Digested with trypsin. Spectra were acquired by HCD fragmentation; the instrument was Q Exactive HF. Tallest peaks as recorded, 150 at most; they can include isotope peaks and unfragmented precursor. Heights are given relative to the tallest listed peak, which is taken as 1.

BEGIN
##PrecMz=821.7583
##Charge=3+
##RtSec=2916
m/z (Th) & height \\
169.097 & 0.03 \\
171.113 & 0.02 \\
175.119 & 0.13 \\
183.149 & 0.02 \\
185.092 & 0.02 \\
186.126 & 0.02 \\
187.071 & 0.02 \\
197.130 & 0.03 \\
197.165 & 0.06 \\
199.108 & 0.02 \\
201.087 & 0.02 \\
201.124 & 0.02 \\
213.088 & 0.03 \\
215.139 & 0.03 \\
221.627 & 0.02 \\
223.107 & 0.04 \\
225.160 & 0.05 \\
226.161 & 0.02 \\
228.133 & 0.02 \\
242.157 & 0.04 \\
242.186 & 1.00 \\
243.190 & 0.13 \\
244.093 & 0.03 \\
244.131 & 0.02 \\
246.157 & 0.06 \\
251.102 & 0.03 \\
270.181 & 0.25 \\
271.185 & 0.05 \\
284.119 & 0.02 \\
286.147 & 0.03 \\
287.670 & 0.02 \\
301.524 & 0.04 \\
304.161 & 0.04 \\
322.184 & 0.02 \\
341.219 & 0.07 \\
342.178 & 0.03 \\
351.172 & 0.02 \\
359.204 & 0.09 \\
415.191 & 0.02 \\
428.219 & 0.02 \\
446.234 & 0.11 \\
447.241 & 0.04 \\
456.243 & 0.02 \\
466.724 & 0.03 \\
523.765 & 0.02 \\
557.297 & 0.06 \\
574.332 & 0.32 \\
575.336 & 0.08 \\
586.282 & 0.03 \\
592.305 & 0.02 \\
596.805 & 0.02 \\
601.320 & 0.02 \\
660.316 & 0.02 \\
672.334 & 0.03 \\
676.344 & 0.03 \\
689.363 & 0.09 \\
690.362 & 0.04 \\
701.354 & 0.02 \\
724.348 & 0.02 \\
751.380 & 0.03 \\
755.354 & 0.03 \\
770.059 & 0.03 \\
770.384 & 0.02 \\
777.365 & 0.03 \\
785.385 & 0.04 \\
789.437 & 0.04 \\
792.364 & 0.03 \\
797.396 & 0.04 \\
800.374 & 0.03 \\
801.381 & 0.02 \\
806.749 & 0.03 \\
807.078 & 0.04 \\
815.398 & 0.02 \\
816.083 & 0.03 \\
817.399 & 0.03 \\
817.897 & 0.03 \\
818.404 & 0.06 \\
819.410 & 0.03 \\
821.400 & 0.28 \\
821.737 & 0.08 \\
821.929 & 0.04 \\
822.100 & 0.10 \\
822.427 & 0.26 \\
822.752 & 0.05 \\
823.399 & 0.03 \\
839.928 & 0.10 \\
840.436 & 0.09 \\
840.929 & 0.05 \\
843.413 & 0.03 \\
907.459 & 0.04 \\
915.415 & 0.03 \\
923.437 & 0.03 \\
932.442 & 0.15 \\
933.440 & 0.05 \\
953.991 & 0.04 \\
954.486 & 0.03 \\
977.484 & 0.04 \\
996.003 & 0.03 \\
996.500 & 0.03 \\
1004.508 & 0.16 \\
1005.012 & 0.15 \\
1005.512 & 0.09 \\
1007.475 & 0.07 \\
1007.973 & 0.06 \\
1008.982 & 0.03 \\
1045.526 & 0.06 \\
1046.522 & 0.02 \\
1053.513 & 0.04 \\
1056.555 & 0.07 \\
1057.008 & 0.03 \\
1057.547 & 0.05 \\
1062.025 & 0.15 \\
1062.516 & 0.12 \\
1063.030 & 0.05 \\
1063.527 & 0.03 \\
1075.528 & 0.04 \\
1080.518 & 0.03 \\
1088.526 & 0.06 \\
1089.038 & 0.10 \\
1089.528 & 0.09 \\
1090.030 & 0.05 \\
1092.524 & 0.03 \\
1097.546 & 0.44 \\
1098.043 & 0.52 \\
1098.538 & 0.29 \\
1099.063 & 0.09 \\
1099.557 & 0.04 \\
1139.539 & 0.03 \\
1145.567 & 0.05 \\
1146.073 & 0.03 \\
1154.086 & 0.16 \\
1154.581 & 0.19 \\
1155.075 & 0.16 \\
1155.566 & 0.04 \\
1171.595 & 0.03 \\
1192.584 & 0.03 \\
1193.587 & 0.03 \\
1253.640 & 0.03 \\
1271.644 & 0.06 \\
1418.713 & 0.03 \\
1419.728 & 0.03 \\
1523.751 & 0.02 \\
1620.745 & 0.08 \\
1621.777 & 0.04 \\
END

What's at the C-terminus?
Arginine [R].

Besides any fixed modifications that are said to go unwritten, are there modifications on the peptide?
Yes, the peptide has carbamidomethylation on the N-terminus.

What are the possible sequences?
[Carbamidomethyl]-VLADTLDRATGTFLNEDKSPSR, 85% or anything else, 15%

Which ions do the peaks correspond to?
y1 (175.119) | y3 (359.204) | y4 (446.234) | y5 (574.332) | y5^2 (287.670) | y6 (689.363) | y7 (818.404) | y8 (932.442) | y8^2 (466.724) | y9 (1045.526) | y10 (1192.584) | y10^2 (596.805) | y15^2 (839.928) | y17^2 (953.991) | y18^2 (1004.508) | y19^2 (1062.025) | y20^2 (1097.546) | y21^2 (1154.086) | b2 (270.181) | b3 (341.219) | b4 (456.243) | b5 (557.297) | b12 (1271.644) | b13 (1418.713) | y3-17 (342.178) | y4-18 (428.219) | y6-17 (672.334) | y8-17 (915.415) | y18-17^2 (996.003) | y19-17^2 (1053.513) | y20-18^2 (1088.526) | y20-17^2 (1089.038) | y21-17^2 (1145.567) | b12-18 (1253.640) | b13-17^2 (701.354) | a2 (242.186) | p-17^3 (816.083) | int(SP) (185.092) | int(AD) (187.071) | int(TL-18) (197.130) | int(TL) (215.139) | int(LN) (228.133) | int(NE) (244.093) | int(DK) (244.131) | a2 13C (243.190) | b2 13C (271.185) | y4 13C (447.241) | y5 13C (575.336) | y6 13C (690.362) | y7 13C (819.410) | y15^2 13C (840.436) | y8 13C (933.440) | y17^2 13C (954.486) | y18-17^2 13C (996.500) | y18^2 13C (1005.012) | y18^2 13C2 (1005.512) | y9 13C (1046.522) | y20^2 13C (1098.043) | y20^2 13C2 (1098.538) | y21-17^2 13C (1146.073) | y21^2 13C (1154.581) | y21^2 13C2 (1155.075) | y10 13C (1193.587)

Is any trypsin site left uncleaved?
Cleavage did not occur after R8 and K18; the total is 2.